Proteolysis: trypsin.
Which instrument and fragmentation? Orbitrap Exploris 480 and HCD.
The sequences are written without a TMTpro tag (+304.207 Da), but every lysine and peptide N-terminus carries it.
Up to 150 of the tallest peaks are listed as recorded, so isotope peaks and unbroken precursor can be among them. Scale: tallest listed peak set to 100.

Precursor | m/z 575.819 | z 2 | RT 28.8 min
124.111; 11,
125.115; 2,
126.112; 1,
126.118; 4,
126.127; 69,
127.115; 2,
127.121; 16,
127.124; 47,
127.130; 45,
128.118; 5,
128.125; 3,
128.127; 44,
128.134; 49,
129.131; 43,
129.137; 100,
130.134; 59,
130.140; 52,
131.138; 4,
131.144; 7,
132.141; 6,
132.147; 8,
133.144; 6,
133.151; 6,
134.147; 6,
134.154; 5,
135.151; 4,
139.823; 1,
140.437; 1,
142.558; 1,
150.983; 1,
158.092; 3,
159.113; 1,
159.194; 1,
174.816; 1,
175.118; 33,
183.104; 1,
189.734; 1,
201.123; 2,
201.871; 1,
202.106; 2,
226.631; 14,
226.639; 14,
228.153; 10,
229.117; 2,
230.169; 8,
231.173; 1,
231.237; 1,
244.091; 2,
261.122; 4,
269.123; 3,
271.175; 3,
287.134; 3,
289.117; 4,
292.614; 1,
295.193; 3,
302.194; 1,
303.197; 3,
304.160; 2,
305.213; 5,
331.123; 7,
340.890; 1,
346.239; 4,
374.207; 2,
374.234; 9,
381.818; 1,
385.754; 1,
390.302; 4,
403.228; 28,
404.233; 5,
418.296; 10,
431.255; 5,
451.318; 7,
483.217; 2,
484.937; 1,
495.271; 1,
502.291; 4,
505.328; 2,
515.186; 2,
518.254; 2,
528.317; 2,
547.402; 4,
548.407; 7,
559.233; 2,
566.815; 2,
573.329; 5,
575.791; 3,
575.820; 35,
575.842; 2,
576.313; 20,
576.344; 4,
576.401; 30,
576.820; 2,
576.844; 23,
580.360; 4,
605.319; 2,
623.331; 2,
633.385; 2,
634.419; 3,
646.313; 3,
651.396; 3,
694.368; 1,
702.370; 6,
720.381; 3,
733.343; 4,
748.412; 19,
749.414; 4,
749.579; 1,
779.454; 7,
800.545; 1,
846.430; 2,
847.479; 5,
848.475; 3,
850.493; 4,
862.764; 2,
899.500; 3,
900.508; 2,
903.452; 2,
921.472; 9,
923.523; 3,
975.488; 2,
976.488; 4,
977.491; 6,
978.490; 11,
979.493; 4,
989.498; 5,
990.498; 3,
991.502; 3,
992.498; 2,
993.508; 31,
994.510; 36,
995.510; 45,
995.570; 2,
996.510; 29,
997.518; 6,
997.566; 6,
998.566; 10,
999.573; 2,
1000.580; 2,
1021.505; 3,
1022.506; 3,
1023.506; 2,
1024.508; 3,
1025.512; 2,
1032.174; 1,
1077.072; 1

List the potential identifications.
ISQDVER, probability 0.99

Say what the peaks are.
126.118 → reporter ion
126.127 → reporter ion
127.121 → reporter ion
127.124 → reporter ion
127.130 → reporter ion
128.125 → reporter ion
128.127 → reporter ion
128.134 → reporter ion
129.131 → reporter ion
129.137 → reporter ion
130.134 → reporter ion
130.140 → reporter ion
131.138 → reporter ion
131.144 → reporter ion
132.141 → reporter ion
132.147 → reporter ion
133.144 → reporter ion
133.151 → reporter ion
134.147 → reporter ion
134.154 → reporter ion
135.151 → reporter ion
158.092 → y1-17
175.118 → y1
287.134 → y2-17
304.160 → y2
305.213 → whole tag
331.123 → int. SQD
390.302 → a1
403.228 → y3
404.233 → y3 isotope
418.296 → b1
505.328 → b2
518.254 → y4
566.815 → precursor-18(2+)
575.820 → precursor(2+)
576.313 → precursor(2+) isotope
576.820 → precursor(2+) 2nd isotope
633.385 → b3
646.313 → y5
733.343 → y6
748.412 → b4
749.414 → b4 isotope
847.479 → b5
848.475 → b5 isotope

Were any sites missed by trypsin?
The peptide contains none.

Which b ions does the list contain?
b1, b2, b3, b4 and b5.